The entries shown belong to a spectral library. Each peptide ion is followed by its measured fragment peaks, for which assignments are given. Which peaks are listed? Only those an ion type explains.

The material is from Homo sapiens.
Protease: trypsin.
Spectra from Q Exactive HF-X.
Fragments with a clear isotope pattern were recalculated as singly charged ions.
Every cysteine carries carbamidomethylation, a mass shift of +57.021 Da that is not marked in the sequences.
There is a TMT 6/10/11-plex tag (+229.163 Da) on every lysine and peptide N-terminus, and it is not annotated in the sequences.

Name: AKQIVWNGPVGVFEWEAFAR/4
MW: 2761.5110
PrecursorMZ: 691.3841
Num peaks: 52
102.055 2 imm. E
120.081 32 imm. F
155.082 3 internal GP
158.093 2 y(1)-NH3
159.092 24 imm. W
169.134 8 internal PV-CO
175.119 12 y(1)
197.129 2 internal PV
219.113 3 internal AF
229.130 4 y(2)-NH3
230.171 4 whole tag
246.157 4 y(2)
249.124 6 internal FE-CO
254.150 5 internal GPV
277.119 7 internal FE
298.119 3 internal EW-H2O
316.130 4 internal EW
376.199 3 y(3)-NH3
387.167 3 internal WEA
393.225 6 y(3)
464.262 21 y(4)
593.306 15 y(5)
658.466 3 b(2)
758.529 2 a(3)
762.359 4 y(6)-NH3
779.385 27 y(6)
786.525 14 b(3)
871.615 12 a(4)
890.417 3 y(7)-H2O
899.609 34 b(4)
908.428 16 y(7)
970.683 8 a(5)
998.678 73 b(5)
1055.497 22 y(8)
1154.565 3 y(9)
1156.763 6 a(6)
1184.758 24 b(6)
1211.587 11 y(10)
1270.805 4 a(7)
1298.801 39 b(7)
1310.654 2 y(11)
1327.827 3 a(8)
1337.804 10 b(8)-H2O
1355.823 100 b(8)
1452.877 4 b(9)
1523.950 8 a(10)
1534.920 4 b(10)-NH3
1551.945 11 b(10)
1580.971 4 a(11)
1591.941 7 b(11)-NH3
1608.967 22 b(11)
1708.035 4 b(12)
Certainty: high

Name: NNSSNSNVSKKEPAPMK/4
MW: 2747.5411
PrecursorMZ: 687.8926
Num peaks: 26
230.171 100 whole tag
316.219 5 a(1)
344.214 13 b(1)
376.277 24 y(1)
430.262 3 a(2)
458.257 7 b(2)
507.317 7 y(2)
517.297 4 a(3)
545.290 5 b(3)
604.371 49 y(3)
632.322 5 b(4)
675.407 6 y(4)
746.364 7 b(5)
772.462 27 y(5)
833.397 4 b(6)
883.495 4 y(6)-H2O
947.441 10 b(7)
1046.509 4 b(8)
1258.764 3 y(7)
1703.053 3 y(9)
1949.108 8 a(12)
1960.075 3 b(12)-NH3
1977.103 8 b(12)
2117.200 5 a(14)
2145.196 3 b(14)
2748.558 6 p
Certainty: high